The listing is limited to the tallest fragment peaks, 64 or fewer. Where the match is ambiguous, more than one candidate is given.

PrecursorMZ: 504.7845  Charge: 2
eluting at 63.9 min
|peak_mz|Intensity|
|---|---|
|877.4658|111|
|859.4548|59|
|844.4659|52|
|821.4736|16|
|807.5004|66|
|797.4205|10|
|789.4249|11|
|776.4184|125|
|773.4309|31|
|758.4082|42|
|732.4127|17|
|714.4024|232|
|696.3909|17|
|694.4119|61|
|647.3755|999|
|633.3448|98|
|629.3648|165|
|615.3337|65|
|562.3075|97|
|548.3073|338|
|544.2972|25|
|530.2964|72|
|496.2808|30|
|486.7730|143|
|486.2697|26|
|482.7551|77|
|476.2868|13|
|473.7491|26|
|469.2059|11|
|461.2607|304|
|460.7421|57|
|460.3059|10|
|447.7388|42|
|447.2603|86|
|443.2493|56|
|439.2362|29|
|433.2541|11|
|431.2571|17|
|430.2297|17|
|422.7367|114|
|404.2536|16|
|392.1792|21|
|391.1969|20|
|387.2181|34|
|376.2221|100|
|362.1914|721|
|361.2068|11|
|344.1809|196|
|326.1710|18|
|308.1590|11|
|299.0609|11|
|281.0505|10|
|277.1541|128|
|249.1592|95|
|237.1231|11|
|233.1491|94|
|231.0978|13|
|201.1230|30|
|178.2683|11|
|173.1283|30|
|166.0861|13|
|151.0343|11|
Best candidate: IYVATVETL
Probability correct: 99%
PTMs: none
Calculated mass: 1007.5539 Da
Precursor mass error: +0.5 ppm
From protein: Acyl-CoA dehydrogenase family member 11 (ACAD11, Q709F0)
Location: 145-153
Protein's organism: Homo sapiens
Residues the ladder does not order: I1-Y2
Fragment annotation:
173.1283: int TV-CO
201.1230: int TV
231.0978: int ET
233.1491: y2
249.1592: a2
277.1541: b2
344.1809: y3-H2O
362.1914: y3
376.2221: b3
443.2493: y4-H2O
447.2603: b4
461.2607: y4
530.2964: b5-H2O
544.2972: y5-H2O
548.3073: b5
562.3075: y5
615.3337: y6-H2O
629.3648: b6-H2O
633.3448: y6
647.3755: b6
714.4024: y7-H2O
732.4127: y7
758.4082: b7-H2O
776.4184: b7
859.4548: b8-H2O
877.4658: b8

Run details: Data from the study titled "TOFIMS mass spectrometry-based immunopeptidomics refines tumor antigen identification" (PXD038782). The biological material was derived from Homo sapiens. Conditions of this sample: extract: HLA ligand immunoaffinity purification; method: Orbitrap Fusion Lumos DDA. Undigested sample; no protease applied. MS2 fragmentation method: CID.